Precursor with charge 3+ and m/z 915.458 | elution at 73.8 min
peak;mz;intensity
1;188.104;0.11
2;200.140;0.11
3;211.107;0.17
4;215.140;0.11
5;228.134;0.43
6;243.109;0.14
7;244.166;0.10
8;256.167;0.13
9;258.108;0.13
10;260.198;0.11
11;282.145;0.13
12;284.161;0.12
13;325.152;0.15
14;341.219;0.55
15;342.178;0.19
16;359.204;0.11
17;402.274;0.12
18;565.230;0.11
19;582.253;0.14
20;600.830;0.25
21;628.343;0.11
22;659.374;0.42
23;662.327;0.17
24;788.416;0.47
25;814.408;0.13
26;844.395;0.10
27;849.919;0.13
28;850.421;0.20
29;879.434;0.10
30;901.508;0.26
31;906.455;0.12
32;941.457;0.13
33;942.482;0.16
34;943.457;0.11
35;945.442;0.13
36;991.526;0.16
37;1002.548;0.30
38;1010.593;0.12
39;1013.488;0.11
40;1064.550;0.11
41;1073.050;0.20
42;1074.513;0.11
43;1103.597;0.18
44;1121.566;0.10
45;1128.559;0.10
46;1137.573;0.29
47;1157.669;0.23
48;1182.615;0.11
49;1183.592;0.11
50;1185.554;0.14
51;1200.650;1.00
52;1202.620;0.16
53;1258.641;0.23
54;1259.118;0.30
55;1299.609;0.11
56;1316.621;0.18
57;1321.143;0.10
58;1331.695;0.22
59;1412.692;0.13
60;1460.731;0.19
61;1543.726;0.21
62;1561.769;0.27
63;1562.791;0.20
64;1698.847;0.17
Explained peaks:
m/z 260.198: y2 +IK
m/z 402.274: y4 +AA
m/z 659.374: y7 +GAE
m/z 788.416: y8 +E
m/z 901.508: y9 +L
m/z 1002.548: y10 +T
m/z 1103.597: y11 +T
m/z 1200.650: y12 +P
m/z 600.830: y12^2
m/z 1331.695: y13 +M
m/z 1460.731: y14 +E
m/z 1561.769: y15 +T
m/z 1698.847: y16 +H
m/z 849.919: y16^2
m/z 991.526: y19^2 +VLA
m/z 1073.050: y20^2 +Y
m/z 1137.573: y21^2 +E
m/z 228.134: b2 +LN
m/z 342.178: b3 +N
m/z 1412.692: b12
m/z 1543.726: b13 +M
m/z 1064.550: y20-NH3^2
m/z 1128.559: y21-H2O^2
m/z 211.107: b2-NH3
m/z 325.152: b3-NH3
m/z 582.253: b5-NH3
m/z 844.395: b7-NH3
m/z 200.140: a2
m/z 215.140: int TL
m/z 243.109: int NQ
m/z 256.167: int AAI
m/z 258.108: int QE
m/z 850.421: y16^2 isotope
ID: LNNQEYVLAHTEMPTTLEGAEAAIK via the M+1 peak (high)
Mods: none | Calculated mass: 2742.3534 Da | Intensity explained: 61% | From protein: Spectrin beta chain, non-erythrocytic 1 (SPTBN1, Q01082) | Protein positions: 1185-1209 | Order not fixed by the main ion series: L1-N2, V7-A9, G19-E21, I24-K25

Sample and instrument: The sample derives from Homo sapiens. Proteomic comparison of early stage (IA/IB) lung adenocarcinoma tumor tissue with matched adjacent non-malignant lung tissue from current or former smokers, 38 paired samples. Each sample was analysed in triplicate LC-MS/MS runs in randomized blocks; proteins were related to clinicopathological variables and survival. Sample conditions: material: lung tissue; clinical group: adjacent non-malignant lung tissue; method: nanoLC-MS/MS, Q Exactive Plus, data-dependent, label-free. Fragmentation | HCD.